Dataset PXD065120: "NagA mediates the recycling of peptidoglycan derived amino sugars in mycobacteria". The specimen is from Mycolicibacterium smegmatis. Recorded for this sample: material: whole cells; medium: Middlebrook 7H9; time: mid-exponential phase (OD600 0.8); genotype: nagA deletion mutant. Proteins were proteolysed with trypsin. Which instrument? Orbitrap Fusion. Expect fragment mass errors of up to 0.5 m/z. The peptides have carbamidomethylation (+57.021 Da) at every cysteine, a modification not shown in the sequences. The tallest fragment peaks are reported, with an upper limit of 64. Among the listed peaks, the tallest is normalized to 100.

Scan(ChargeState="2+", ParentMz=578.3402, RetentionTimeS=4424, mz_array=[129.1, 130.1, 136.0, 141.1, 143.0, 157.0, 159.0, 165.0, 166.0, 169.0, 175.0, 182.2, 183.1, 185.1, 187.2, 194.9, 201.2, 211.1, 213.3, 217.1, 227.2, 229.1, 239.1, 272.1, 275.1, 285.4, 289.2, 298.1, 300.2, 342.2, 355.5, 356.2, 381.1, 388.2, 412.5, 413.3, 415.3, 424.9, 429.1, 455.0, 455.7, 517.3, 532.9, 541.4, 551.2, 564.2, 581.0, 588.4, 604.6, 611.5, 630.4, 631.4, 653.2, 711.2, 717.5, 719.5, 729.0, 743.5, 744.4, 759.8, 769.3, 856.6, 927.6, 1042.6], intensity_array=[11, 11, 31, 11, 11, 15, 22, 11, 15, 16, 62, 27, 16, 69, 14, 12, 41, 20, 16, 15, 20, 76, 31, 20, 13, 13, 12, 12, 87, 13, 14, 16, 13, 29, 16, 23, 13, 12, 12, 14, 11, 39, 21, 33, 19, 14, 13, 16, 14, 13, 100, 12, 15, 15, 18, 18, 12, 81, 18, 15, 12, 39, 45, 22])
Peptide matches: {"IDALLLEVNR": "99%"}
Explained intensity: 49%; Cleavages seen: 9 of 9; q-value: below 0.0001; Protein: DUF3090 domain-containing protein (MSMEI_4094, I7G4K0); Protein positions: 54-63
Peak annotations:
- y1, 175.0
- y2, 289.2
- y3, 388.2
- y4, 517.3
- y5, 630.4
- y6, 743.5
- y7, 856.6
- y8, 927.6
- y9, 1042.6
- b2, 229.1
- b3, 300.2
- b4, 413.3
- b2-H2O, 211.1
- a2, 201.2
- a6, 611.5
- a3 or y2-NH3, 272.1
- y5 M+1, 631.4
- y6 M+1, 744.4